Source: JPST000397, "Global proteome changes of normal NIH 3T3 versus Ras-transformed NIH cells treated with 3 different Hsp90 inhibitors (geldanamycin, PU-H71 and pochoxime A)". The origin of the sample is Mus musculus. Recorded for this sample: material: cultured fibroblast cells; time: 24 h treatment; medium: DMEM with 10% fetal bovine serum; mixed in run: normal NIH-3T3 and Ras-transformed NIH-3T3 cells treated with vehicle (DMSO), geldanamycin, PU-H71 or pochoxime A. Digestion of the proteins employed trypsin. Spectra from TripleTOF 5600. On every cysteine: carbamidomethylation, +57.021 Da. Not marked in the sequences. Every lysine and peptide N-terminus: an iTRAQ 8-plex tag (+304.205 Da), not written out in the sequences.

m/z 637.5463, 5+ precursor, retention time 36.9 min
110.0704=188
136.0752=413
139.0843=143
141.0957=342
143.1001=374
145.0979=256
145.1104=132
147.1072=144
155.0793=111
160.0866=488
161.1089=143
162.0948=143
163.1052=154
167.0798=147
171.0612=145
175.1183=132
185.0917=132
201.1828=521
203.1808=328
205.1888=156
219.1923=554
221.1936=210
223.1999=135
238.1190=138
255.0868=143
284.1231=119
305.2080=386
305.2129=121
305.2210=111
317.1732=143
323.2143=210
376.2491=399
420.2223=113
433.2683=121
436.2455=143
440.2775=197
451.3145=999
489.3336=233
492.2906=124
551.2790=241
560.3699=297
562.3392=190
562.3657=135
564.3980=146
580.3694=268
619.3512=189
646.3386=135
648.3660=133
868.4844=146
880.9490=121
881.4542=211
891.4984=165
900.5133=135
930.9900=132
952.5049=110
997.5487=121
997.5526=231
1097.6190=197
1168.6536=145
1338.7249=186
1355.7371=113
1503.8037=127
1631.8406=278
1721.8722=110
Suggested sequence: MDKNASTFEEVVQVPSAYQK [99%]
PTMs: only the fixed ones
Theoretical neutral mass: 3182.7050 Da
Share of listed intensity explained: 28%
Neutral mass: 3182.695 Da
Stretches of unproven order: S6-F8, V12-V14, S16-Q19
Matched peaks:
- 451.3145: y1
- 136.0752: immonium Y
- 551.2790: b2
- 997.5526: y6
- 881.4542: b10++
- 1097.6190: b4
- 562.3392: y2-NH3
- 619.3512: b6-H2O++
- 1338.7249: b7-H2O
- 1168.6536: b5
- 436.2455: b1
- 900.5133: y5
- 930.9900: b11++
- 1503.8037: b8
- 492.2906: b3++
- 305.2129: intact tag